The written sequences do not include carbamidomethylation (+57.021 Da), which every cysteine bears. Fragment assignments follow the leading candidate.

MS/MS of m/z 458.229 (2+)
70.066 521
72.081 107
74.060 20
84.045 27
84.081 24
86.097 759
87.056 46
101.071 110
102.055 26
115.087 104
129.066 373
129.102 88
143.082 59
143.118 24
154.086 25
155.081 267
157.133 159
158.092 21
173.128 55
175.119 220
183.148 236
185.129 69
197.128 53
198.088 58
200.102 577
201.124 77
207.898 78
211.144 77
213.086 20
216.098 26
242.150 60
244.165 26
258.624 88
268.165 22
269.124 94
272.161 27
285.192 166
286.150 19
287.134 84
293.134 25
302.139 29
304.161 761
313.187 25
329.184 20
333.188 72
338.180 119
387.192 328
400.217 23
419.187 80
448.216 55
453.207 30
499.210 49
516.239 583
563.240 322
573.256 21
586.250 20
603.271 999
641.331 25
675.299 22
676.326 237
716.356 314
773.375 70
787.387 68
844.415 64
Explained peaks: {"y5": 603.271, "y2": 304.161, "immonium L/I": 86.097, "y4": 516.239, "b3": 200.102, "immonium P": 70.066, "b2": 129.066, "y6": 716.356, "y1": 175.119, "a4": 285.192, "AL-CO internal": 157.133, "a2": 101.071, "y4++": 258.624, "y2-NH3": 287.134, "y3": 419.187, "LS internal": 201.124, "AL internal": 185.129, "y7": 787.387, "y8": 844.415, "GAL internal": 242.150, "LS-CO internal": 173.128, "y4-NH3": 499.210, "y5++": 302.139, "ALS internal": 272.161, "immonium E-H2O": 84.045, "immonium E": 102.055, "y5-H2O++": 293.134, "b4": 313.187, "b5": 400.217, "y1-NH3": 158.092, "PD internal": 213.086, "y5-NH3": 586.250, "GALS internal": 329.184, "y2-H2O": 286.150}
Leading candidate: AGALSPDER [almost certain, 99%]
Chemical formula: C37H62N12O15 | Share of listed intensity explained: 70% | Cleavages seen: 8 of 8 | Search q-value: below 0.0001 | From protein: HNH endonuclease (RAM_47330, A0A9R0PBN2) | Location: 164-172 | Organism: Amycolatopsis mediterranei | Measured neutral mass: 914.443 Da | Residues the ladder does not order: none
Probably mixed in: AAPLDDASR, 2+, precursor 458.23. Ions: b2 143.082, y3 333.188, y4 448.216, y5 563.240, y6 676.326, y7 773.375

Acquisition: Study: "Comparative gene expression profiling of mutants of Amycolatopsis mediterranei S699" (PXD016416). The sample derives from Amycolatopsis mediterranei S699. Sample conditions: material: cells. Protein digestion was performed with trypsin. Note that the instrument was Q Exactive.